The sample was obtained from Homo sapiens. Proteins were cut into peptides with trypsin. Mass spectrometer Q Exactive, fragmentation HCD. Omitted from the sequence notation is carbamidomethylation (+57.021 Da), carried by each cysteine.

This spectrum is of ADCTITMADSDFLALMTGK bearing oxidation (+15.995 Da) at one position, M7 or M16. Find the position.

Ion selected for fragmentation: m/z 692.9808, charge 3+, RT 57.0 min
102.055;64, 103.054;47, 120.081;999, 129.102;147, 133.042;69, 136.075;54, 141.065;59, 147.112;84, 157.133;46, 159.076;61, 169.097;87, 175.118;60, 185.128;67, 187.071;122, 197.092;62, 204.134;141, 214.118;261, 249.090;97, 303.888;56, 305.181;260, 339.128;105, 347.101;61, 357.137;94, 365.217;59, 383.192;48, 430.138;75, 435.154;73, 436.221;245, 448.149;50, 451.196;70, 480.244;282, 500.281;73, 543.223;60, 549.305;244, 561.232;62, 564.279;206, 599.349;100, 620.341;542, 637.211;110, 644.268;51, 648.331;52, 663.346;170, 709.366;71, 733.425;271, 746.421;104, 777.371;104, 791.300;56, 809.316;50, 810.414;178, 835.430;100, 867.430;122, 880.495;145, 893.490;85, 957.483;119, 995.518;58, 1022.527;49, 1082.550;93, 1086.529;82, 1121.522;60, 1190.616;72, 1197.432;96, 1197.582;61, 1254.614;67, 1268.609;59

M7 fits y4 at 436.221, y6 at 620.341 and y7 at 733.425; the alternative, M16, fails to. The modified residue is M7: ADCTITM(+15.99)ADSDFLALMTGK.

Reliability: very strong, 99%
What each peak is:
imm(F): 120.081
y6: 620.341
y7: 733.425
y3: 305.181
y4: 436.221
y5: 549.305
y1-H2O: 129.102
y8: 880.495
y2: 204.134
b2: 187.071
TM(+15.99) internal: 249.090
b11: 1197.432
y10: 1082.550
y1: 147.112
b4-H2O: 430.138
TM(+15.99)AD internal: 435.154
imm(C(cam)): 133.042
LA internal: 185.128
b5: 561.232
b3: 347.101
y11: 1197.582
a2: 159.076
b5-H2O: 543.223
y12: 1268.609
y9: 995.518
b7-H2O: 791.300
b6-H2O: 644.268
b7: 809.316
b4: 448.149
LA-CO internal: 157.133